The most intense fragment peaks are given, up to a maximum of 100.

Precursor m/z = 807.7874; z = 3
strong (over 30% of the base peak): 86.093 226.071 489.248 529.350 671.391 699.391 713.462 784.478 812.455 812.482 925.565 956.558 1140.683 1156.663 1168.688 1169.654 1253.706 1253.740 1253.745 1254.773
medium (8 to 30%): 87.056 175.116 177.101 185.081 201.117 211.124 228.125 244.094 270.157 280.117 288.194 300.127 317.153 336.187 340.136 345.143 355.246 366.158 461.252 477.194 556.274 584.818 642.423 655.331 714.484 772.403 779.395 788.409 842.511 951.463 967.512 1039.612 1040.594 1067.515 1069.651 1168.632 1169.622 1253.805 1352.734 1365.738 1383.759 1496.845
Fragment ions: 175.12 (y1); 529.35 (y4); 642.42 (y5); 713.46 (y6); 842.51 (y7); 956.56 (y8); 1069.65 (y9); 1156.66 (y10); 1253.71 (y11); 489.25 (b3); 699.39 (b5); 812.48 (b6); 925.57 (b7); 1039.61 (b8); 1168.63 (b9); 584.82 (b9(2+)); 1352.73 (b11); 1365.74 (y12-NH3); 784.48 (a6); 87.06 (immonium N)
Possible identities: {"[+57.0215]-RFQPILLNEPSINEALQILR": 0.70}

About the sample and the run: Sample details: organism: Helicobacter pylori. Peptides were generated by digestion with trypsin.